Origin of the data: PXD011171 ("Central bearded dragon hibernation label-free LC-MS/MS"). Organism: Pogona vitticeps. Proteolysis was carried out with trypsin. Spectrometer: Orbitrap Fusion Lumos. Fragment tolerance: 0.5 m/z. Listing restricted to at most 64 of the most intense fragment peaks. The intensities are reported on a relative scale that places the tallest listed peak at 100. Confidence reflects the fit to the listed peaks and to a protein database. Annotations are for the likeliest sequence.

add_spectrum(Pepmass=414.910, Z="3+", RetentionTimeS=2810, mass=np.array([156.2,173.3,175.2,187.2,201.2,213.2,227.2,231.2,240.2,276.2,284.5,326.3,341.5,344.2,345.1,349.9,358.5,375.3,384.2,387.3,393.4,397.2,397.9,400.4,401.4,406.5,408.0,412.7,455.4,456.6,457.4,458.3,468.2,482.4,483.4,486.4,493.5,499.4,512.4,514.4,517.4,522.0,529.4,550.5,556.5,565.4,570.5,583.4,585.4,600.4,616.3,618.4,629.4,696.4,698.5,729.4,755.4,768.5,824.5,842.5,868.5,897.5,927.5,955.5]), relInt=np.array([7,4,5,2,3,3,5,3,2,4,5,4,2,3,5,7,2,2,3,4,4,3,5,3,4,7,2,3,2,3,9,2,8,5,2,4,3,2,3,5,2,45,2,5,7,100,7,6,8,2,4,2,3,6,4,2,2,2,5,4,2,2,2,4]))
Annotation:
ion	m/z
y1 +R	175.2
y3 +IL	401.4
y4 +L	514.4
y5 +D	629.4
y6^2+ +R	393.4
y7^2+ +E	457.4
y9^2+ +GA	522.0
y10^2+ +S	565.4
b7	729.4
b8 +L	842.5
b9 +I	955.5
Top hit: LSGAERDLILR (99%)
Mods: none
Theoretical neutral mass: 1241.7092 Da
Share of listed intensity explained: 48%
Bond coverage: 9 of 10
Taxon: Pogona vitticeps
Measured neutral mass: 1241.708 Da
Stretches of unproven order: G3-A4